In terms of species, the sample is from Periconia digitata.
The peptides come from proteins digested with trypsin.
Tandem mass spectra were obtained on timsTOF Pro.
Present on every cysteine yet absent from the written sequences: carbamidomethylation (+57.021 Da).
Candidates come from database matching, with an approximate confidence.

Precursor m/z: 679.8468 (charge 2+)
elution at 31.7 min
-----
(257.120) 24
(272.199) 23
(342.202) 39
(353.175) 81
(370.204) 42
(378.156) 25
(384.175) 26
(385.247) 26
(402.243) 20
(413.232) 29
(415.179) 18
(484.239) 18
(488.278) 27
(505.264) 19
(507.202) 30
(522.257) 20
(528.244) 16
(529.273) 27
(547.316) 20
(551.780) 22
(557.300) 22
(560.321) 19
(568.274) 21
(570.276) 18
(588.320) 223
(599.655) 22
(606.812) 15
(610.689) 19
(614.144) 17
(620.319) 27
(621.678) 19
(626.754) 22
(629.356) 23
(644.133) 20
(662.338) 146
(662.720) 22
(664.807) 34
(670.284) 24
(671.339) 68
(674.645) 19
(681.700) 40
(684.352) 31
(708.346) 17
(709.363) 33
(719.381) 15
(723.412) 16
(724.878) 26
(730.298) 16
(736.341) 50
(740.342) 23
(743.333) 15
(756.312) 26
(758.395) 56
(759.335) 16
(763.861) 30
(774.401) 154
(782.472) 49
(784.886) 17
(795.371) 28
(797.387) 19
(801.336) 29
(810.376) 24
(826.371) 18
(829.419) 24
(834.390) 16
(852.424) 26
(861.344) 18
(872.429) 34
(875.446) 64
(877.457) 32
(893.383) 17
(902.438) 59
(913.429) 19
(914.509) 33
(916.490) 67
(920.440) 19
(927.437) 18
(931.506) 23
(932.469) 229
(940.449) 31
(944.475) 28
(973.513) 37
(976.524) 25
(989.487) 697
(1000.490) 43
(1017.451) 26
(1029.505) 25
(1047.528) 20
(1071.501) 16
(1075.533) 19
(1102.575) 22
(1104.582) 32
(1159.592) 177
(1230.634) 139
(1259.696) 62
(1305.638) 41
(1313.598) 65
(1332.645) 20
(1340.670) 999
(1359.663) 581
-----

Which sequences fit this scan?
1. QAGIGGTWWINR	very high, 99%

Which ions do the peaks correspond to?
y3+: 402.243
y4+: 588.320
y5+: 774.401
y6+: 875.446
y7+: 932.469
y8+: 989.487
y9+: 1102.575
y10+: 1159.592
y11+: 1230.634
b3+: 257.120
b4+: 370.204
y11-H2O++: 606.812
b4-NH3+: 353.175
b7-NH3+: 568.274
precursor-NH3++: 671.339

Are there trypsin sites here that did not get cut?
Missed cleavages: none.

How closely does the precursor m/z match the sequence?
We calculate m/z 679.8518, so the error is -7.4 ppm.